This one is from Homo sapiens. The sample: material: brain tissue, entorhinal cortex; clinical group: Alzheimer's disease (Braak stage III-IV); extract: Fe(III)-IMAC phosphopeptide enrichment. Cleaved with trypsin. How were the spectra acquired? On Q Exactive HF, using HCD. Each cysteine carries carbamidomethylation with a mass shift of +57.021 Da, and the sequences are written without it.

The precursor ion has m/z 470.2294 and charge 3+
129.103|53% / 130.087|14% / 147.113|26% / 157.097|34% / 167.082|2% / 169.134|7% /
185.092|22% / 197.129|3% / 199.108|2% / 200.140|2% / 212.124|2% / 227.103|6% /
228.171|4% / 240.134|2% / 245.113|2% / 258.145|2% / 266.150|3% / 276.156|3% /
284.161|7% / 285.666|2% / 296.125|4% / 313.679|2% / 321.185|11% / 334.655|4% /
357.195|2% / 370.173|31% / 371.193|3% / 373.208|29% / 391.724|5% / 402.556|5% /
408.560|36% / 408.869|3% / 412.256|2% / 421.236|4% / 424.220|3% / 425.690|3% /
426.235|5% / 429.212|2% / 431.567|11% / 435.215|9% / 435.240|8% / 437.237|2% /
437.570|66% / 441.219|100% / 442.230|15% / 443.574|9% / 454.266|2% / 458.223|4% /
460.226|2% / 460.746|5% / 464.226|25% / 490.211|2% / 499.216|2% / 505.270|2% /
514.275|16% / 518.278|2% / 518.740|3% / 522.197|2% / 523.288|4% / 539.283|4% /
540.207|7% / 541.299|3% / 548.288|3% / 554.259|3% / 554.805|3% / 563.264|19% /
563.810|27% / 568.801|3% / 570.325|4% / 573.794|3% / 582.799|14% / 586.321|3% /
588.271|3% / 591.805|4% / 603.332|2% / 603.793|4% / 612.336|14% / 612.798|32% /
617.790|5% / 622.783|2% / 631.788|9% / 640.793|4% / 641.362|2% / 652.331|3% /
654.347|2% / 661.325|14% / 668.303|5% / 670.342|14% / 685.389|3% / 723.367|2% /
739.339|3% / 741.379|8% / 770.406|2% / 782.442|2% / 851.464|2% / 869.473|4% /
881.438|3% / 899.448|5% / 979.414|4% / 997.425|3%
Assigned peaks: 147.113 -> y1 +K | 276.156 -> y2 +E | 373.208 -> y3 +P | 540.207 -> y4 +S[Phospho] | 668.303 -> y5 +K | 334.655 -> y5 2+ | 739.339 -> y6 +A | 370.173 -> y6 2+ | 997.425 -> y8 +EE | 499.216 -> y8 2+ | 563.264 -> y9 2+ +K | 612.798 -> y10 2+ +V | 408.869 -> y10 3+ | 661.325 -> y11 2+ +P | 441.219 -> y11 3+ | 185.092 -> b2 +SP | 284.161 -> b3 +V | 412.256 -> b4 +K | 541.299 -> b5 +E | 670.342 -> b6 +E | 741.379 -> b7 +A | 371.193 -> b7 2+ | 869.473 -> b8 +K | 435.240 -> b8 2+ | 518.740 -> b9 2+ +S[Phospho] | 631.788 -> b11 2+ +PE | 129.103 -> y1-H2O | 130.087 -> y1-NH3 | 258.145 -> y2-H2O | 442.230 -> y4-H3PO4 | 522.197 -> y4-H2O | 570.325 -> y5-H3PO4 | 285.666 -> y5-H3PO4 2+ | 641.362 -> y6-H3PO4 | 321.185 -> y6-H3PO4 2+ | 770.406 -> y7-H3PO4 | 425.690 -> y7-H2O 2+ | 899.448 -> y8-H3PO4 | 979.414 -> y8-H2O | 490.211 -> y8-H2O 2+ | 514.275 -> y9-H3PO4 2+ | 554.259 -> y9-H2O 2+ | 563.810 -> y10-H3PO4 2+ | 603.793 -> y10-H2O 2+ | 612.336 -> y11-H3PO4 2+ | 167.082 -> b2-H2O | 266.150 -> b3-H2O | 523.288 -> b5-H2O | 652.331 -> b6-H2O | 723.367 -> b7-H2O | 851.464 -> b8-H2O | 426.235 -> b8-H2O 2+ | 518.278 -> b10-H3PO4 2+ | 582.799 -> b11-H3PO4 2+ | 622.783 -> b11-H2O 2+ | 157.097 -> a2 | 437.570 -> precursor-H3PO4 3+ | 464.226 -> precursor-H2O 3+ | 169.134 -> int PV-CO | 197.129 -> int PV | 199.108 -> int PE-CO | 200.140 -> int AK | 227.103 -> int PE | 228.171 -> int VK | 454.266 -> int PVKE | 458.223 -> int KEEA | 654.347 -> int PVKEEA
Best match: SPVKEEAKS[Phospho]PEK, 99%
Modified residues: phosphorylation on S9; Precursor error: +1.2 ppm; Protein: Neurofilament heavy polypeptide (NEFH, P12036); Species: Homo sapiens; Measured neutral mass: 1407.666 Da; Order taken from the database: none